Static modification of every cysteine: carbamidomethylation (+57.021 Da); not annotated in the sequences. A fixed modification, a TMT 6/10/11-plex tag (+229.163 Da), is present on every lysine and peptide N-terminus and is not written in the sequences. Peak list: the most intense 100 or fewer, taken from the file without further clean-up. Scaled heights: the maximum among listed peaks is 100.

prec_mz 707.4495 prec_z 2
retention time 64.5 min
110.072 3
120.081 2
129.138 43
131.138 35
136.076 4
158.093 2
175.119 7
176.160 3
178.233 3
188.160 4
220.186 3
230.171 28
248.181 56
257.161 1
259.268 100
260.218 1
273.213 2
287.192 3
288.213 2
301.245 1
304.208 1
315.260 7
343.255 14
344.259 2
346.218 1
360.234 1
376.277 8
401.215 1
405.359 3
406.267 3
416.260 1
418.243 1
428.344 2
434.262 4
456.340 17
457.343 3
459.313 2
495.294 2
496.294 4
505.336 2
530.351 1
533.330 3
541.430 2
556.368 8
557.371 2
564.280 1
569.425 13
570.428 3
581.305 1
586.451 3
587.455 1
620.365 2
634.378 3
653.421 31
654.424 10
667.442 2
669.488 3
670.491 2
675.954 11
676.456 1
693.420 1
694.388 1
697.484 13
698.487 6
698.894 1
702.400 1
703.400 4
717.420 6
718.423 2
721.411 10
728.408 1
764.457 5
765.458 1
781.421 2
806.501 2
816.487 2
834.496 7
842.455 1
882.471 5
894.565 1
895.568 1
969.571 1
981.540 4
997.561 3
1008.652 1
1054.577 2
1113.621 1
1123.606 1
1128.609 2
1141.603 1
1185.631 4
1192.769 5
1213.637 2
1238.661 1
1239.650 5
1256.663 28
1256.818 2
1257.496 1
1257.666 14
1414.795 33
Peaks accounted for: 376.277 (y1+), 620.365 (y3+), 717.420 (y4+), 343.255 (b1+), 456.340 (b2+), 569.425 (b3+), 697.484 (b4+), 459.313 (y2-CH4SO+), 556.368 (y3-CH4SO+), 653.421 (y4-CH4SO+), 894.565 (y6-CH4SO+), 315.260 (a1+), 428.344 (a2+), 541.430 (a3+), 669.488 (a4+), 230.171 (tag ion), 129.138 (reporter), 131.138 (reporter), 344.259 (b1+ 13C), 457.343 (b2+ 13C), 557.371 (y3-CH4SO+ 13C), 570.428 (b3+ 13C), 654.424 (y4-CH4SO+ 13C), 670.491 (a4+ 13C), 698.487 (b4+ 13C), 718.423 (y4+ 13C), 895.568 (y6-CH4SO+ 13C)
Best hit: LLLQPPM[Oxidation]K
Probability: 99%
Chemical formula: C60[13C]8H118N12[15N]2O15S | Calculated monoisotopic mass: 1412.8831 Da | Mass error: +1.0 ppm | Intensity explained: 39% | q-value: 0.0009 | From protein: Uncharacterized protein YdcI (ydcI, O31489) | Protein's organism: Bacillus subtilis | Residues the ladder does not order: P6-M7
Probably co-isolated: GFVTSLYGSVR (2+), giving 175.119 (y1+), 418.243 (y4+), 434.262 (b2+), 533.330 (b3+), 581.305 (y5+), 634.378 (b4+), 694.388 (y6+), 721.411 (b5+), 781.421 (y7+), 834.496 (b6+), 882.471 (y8+), 981.540 (y9+), 997.561 (b7+), 1054.577 (b8+), 1128.609 (y10+)

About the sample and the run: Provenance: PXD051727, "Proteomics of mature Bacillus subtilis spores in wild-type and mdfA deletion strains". Sampled organism(s): Bacillus subtilis PY79. Sample details: strain: PY79; material: mature spores; extract: high pH reversed-phase peptide fraction; fraction: 8. The protein sample was treated with trypsin for digestion. MS/MS acquired on Orbitrap Fusion.